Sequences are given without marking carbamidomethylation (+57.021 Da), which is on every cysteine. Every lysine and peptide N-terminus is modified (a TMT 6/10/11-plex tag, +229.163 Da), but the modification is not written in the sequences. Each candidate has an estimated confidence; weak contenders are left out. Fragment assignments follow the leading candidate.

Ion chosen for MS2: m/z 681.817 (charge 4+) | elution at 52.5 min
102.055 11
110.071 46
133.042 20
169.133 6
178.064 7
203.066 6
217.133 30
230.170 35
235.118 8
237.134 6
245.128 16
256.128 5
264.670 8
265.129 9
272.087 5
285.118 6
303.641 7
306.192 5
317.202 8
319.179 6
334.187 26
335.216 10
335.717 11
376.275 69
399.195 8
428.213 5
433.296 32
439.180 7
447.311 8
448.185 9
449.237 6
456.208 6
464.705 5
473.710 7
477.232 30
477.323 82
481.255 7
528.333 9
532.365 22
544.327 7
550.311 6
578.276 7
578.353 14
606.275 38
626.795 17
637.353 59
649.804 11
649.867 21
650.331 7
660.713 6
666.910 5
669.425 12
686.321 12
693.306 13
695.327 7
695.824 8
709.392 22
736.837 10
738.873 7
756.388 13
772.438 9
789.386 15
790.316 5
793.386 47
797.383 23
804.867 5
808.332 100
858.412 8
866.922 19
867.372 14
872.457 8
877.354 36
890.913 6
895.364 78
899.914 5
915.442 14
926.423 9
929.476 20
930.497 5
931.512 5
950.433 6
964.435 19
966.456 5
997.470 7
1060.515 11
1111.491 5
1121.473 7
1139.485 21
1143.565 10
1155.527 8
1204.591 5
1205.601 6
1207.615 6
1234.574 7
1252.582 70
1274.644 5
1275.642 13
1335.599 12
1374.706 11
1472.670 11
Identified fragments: [(376.275, "y1"), (477.323, "y2"), (637.353, "y3"), (319.179, "y3^2+"), (797.383, "y4"), (399.195, "y4^2+"), (926.423, "y5"), (997.470, "y6"), (1155.527, "y8"), (1252.582, "y9"), (626.795, "y9^2+"), (695.327, "y10^2+"), (793.386, "y12^2+"), (866.922, "y13^2+"), (915.442, "y14^2+"), (317.202, "b1"), (477.232, "b2"), (606.275, "b3"), (693.306, "b4"), (808.332, "b5"), (895.364, "b6"), (1139.485, "b8"), (1335.599, "b10"), (1472.670, "b11"), (736.837, "b11^2+"), (899.914, "b15^2+"), (964.435, "b16^2+"), (1234.574, "y9-H2O"), (686.321, "y10-H2O^2+"), (858.412, "y13-NH3^2+"), (790.316, "b5-H2O"), (877.354, "b6-H2O"), (1121.473, "b8-H2O"), (804.867, "b13-H2O^2+"), (890.913, "b15-H2O^2+"), (449.237, "a2"), (867.372, "a6"), (1111.491, "a8"), (203.066, "int. SD"), (217.133, "int. PF-CO"), (235.118, "int. HP"), (237.134, "int. VH"), (245.128, "int. PF"), (256.128, "int. PGT"), (334.187, "int. PVH"), (456.208, "int. PGTAE"), (481.255, "int. FPVH"), (102.055, "imm E"), (110.071, "imm H"), (133.042, "imm C(cam)"), (230.170, "whole tag"), (695.824, "y10^2+ 13C")]
Putative peptide: SCESDSPFPVHPGTAECCTK
Estimated confidence: secure
Mods: only the fixed ones; Elemental formula: C108[13C]8H180N28[15N]2O39S3; Monoisotopic mass: 2723.2395 Da; Matched intensity: 71%; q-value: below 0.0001; Source protein: Vitamin D-binding protein (GC, A0ABI7XRM3); Order not shown by the fragments: P9-V10, G13-T14

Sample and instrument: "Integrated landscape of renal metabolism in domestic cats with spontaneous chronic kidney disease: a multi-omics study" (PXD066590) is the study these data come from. Sample source (organism): Felis catus. Protease: trypsin. The data come from Orbitrap Fusion Lumos.